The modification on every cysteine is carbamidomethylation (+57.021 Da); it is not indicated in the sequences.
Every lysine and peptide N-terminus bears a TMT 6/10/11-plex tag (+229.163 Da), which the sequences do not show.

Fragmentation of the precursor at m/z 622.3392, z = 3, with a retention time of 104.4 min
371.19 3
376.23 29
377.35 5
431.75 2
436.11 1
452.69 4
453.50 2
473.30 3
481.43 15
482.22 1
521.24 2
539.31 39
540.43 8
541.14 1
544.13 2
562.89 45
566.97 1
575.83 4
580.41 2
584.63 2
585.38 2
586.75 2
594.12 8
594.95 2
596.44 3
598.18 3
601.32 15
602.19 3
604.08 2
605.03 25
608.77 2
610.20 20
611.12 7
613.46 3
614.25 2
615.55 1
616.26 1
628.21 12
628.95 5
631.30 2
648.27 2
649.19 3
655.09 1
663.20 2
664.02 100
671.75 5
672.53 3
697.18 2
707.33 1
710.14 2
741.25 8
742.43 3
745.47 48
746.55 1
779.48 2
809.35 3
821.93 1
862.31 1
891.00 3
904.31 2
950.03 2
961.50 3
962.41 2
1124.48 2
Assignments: y1 +K at 376.23; y2 +Y at 539.31; y3 +A at 610.20; y4++ +M at 371.19; y5++ +Y at 452.69; b6++ at 431.75; b7 +V at 961.50; b7++ at 481.43; b8++ +Y at 562.89; b9++ +M at 628.21; b10++ +A at 664.02; b11++ +Y at 745.47; y2-H2O at 521.24; y1 13C at 377.35; y2 13C at 540.43; y3 13C at 611.12; b7 13C at 962.41
Matches: {"GVNSFQVYMAYK": "very strong, 99%"}
Modified residues: only the fixed ones | Formula: C81[13C]8H135N17[15N]2O22S | Theoretical neutral mass: 1863.9959 Da | Precursor mass error: -0.1 ppm | Cleavages seen: 6 of 11 | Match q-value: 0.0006 | Protein match: Dihydropyrimidinase-related protein 1 (Crmp1, P97427) | Location: 160-171 | Protein's organism: Mus musculus

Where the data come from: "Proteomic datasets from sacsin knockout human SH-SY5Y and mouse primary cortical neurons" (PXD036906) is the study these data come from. Source species: Mus musculus. The proteins were cleaved with trypsin. MS2 fragmentation method: CID. Low-resolution MS/MS; allow 0.5 m/z on fragment masses.